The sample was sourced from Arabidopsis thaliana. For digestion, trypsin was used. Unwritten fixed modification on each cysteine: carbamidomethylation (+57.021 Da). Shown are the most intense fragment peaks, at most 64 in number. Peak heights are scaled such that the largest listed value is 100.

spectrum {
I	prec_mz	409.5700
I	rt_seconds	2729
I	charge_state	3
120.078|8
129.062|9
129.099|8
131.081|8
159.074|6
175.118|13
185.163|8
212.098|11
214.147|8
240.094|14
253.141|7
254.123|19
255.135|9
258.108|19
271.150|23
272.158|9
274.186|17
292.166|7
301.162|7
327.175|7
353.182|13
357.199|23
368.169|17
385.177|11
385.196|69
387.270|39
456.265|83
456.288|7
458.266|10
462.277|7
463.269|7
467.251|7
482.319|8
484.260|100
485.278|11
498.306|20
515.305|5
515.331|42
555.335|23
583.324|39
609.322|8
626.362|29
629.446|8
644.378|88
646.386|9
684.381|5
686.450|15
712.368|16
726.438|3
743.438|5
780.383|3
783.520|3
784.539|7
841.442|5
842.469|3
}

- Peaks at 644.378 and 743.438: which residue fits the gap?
  The gap comes to 99.060. The residue that fits is valine (V), residue mass 99.068.

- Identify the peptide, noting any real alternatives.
  #1 NRNVVEQLVR (prob. 99%)

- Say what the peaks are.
  y1 = 175.118, y2 = 274.186, y3 = 387.270, y4 = 515.331, y5 = 644.378, y6 = 743.438, b2 = 271.150, b3 = 385.196, b4 = 484.260, b5 = 583.324, b5++ = 292.166, b6 = 712.368, y4-NH3 = 498.306, y5-H2O = 626.362, b2-H2O = 253.141, b2-NH3 = 254.123, b3-NH3 = 368.169, a3 = 357.199, a4 = 456.265, a5 = 555.335, EQ internal = 258.108

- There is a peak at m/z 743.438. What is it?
  The peak at m/z 743.438 is assigned to y6, which represents the last 6 residues (VEQLVR), charge 1+.

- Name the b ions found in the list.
  b2, b3, b4, b5 and b6.

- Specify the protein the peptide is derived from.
  Glycolate oxidase 1 (GLO1, Q9LRR9), residues 133 to 142 (not unique: other genes encoding it, 4).